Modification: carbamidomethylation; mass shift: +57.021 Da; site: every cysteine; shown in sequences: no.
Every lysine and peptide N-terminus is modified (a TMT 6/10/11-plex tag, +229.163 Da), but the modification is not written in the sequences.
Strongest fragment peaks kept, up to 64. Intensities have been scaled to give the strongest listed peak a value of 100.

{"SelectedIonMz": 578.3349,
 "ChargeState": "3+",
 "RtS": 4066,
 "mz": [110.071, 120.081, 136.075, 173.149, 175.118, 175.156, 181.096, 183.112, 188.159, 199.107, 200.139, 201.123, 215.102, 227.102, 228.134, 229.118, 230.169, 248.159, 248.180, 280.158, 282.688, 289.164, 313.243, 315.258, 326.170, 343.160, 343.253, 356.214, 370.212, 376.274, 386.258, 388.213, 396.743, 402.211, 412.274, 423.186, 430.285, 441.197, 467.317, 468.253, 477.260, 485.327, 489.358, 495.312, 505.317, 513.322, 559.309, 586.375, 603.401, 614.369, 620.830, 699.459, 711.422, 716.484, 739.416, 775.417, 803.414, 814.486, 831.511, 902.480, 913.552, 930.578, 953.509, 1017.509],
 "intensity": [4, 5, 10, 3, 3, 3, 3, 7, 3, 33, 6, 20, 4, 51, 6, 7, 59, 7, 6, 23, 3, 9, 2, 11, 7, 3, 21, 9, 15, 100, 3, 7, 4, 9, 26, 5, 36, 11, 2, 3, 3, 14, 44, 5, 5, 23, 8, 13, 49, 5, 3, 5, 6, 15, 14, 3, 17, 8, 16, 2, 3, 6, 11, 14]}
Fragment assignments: 376.274 = y1, 489.358 = y2, 603.401 = y3, 716.484 = y4, 831.511 = y5, 930.578 = y6, 343.253 = b1, 430.285 = b2, 803.414 = b5, 902.480 = b6, 1017.509 = b7, 586.375 = y3-NH3, 699.459 = y4-NH3, 814.486 = y5-NH3, 913.552 = y6-NH3, 412.274 = b2-H2O, 513.322 = b3-CH4SO, 559.309 = b3-H2O, 739.416 = b5-CH4SO, 953.509 = b7-CH4SO, 315.258 = a1, 775.417 = a5, 199.107 = internal-PE-CO, 200.139 = internal-LN-CO, 201.123 = internal-EV-CO, 215.102 = internal-VD, 227.102 = internal-PE, 228.134 = internal-LN, 229.118 = internal-EV, 326.170 = internal-PEV, 343.160 = internal-DLN, 441.197 = internal-PEVD, 230.169 = intact tag
Assignment: ISM(ox)PEVDLNLK (prob. 99%)
Mods: oxidation on M3
Calculated mass: 1731.9847 Da
Bond coverage: 8 of 10
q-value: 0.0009
Taxon: Mus musculus
Order not shown by the fragments: M3-E5

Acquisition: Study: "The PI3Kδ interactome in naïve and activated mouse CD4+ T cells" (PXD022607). The sample is from Mus musculus. Experimental condition: material: CD4+ T cell blasts; extract: streptavidin affinity purification; mixed: p110δ-AviTag vs control pull-down, unstimulated vs TCR-stimulated. Cleaved with trypsin. These are HCD spectra acquired on Q Exactive Plus.